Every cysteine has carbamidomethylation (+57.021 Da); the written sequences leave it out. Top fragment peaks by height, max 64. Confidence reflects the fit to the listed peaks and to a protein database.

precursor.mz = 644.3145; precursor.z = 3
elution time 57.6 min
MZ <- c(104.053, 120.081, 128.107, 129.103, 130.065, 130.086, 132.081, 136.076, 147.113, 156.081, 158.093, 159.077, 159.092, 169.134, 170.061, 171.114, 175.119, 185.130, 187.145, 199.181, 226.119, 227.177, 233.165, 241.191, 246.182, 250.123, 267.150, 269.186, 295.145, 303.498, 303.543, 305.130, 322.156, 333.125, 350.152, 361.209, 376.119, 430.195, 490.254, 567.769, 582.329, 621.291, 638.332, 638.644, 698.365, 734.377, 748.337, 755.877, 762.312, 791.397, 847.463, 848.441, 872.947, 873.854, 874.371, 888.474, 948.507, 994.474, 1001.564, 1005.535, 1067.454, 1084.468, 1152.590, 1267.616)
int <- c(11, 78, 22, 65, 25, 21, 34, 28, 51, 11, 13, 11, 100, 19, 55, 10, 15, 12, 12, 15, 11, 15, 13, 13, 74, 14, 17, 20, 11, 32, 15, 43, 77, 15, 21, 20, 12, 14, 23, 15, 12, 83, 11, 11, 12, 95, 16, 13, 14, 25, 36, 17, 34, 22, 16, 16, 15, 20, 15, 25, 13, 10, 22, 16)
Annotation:
ion	m/z
y1	147.11
y2	246.18
y3	361.21
y4	490.25
y5	621.29
y6	734.38
y7	847.46
y8	948.51
y9	1005.54
y10	1152.59
y11	1267.62
y12++	698.37
y13++	755.88
y14++	791.40
b2	350.15
b9	1084.47
y1-H2O	129.10
y1-NH3	130.09
b6-NH3	762.31
b9-NH3	1067.45
a2	322.16
parent-NH3+++	638.64
int GT	159.08
int LL-CO	199.18
int LL	227.18
int MED	376.12
int ADKD	430.20
imm M	104.05
imm F	120.08
imm Y	136.08
imm W	159.09
Proposed peptides: {"WYADKDFGTLLMEDVK": "99%"}
Modified residues: none; Molecular formula: C89H131N19O27S; Monoisotopic mass: 1929.9183 Da; Error: +1.8 ppm; Backbone bonds with an ion: 14 of 15; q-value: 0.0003; Source protein: Small ribosomal subunit protein uS3 (rpsC, A0ABT6T9Z9); Protein positions: 22-37; Precursor neutral mass: 1929.922 Da

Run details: The material is from Cohnella sp. The sample: strain: 56 VKM B-36720; genome: JAZDQE000000000; material: culture supernatant (secretome); extract: in-gel tryptic digest. enzyme=trypsin. Instrument: Q Exactive HF; fragmentation: HCD.